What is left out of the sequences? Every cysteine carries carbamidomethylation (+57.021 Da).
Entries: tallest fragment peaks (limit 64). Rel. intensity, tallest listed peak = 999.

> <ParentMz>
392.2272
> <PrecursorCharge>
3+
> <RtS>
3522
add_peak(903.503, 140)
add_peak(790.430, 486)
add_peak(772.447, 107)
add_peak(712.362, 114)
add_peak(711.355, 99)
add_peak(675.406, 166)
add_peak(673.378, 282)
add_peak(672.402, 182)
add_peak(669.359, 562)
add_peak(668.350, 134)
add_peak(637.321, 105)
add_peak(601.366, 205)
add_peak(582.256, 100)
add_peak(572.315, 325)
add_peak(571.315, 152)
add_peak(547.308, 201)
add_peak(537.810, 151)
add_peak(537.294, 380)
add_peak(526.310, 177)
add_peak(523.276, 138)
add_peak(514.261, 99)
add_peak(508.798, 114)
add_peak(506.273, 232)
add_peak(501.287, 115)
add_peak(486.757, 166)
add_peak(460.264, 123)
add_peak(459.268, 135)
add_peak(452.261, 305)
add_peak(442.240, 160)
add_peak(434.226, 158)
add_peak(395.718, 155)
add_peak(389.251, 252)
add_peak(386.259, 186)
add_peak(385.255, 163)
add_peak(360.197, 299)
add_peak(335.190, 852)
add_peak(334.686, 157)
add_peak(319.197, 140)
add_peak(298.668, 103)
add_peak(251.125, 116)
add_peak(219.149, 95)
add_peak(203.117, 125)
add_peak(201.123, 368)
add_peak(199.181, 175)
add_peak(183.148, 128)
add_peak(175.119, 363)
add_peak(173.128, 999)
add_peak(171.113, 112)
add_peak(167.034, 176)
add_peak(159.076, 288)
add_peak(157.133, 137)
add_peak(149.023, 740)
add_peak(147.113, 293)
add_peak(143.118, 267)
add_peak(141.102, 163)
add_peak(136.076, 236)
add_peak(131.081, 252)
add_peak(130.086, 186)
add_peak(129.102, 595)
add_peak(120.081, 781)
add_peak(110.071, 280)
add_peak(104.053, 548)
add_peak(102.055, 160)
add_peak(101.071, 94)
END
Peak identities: 147.113 y1 +K, 319.197 y3 +TA, 434.226 y4 +D, 547.308 y5 +I, 675.406 y6 +K, 790.430 y7 +D, 395.718 y7++, 452.261 y8++ +I, 508.798 y9++ +L, 159.076 b2 +TG, 129.102 y1-H2O, 130.086 y1-NH3, 201.123 y2-NH3, 506.273 b10-NH3++, 131.081 a2
Proposed peptide: TGLIDKIDTAK (99%)
Modifications: none | Molecular formula: C51H91N13O18 | Calculated mass: 1173.6605 Da | Mass error: -0.6 ppm | From protein: Solute-binding component of ABC transporter (RL3878, Q1MCG3) | Neutral mass: 1173.660 Da

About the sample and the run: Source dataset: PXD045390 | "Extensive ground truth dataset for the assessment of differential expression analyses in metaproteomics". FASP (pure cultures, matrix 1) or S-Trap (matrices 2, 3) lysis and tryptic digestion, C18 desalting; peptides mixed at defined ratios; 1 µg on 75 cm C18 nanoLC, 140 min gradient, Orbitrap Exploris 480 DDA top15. The enzyme used for digestion was trypsin. Spectra were recorded on Orbitrap Exploris 480 using HCD fragmentation.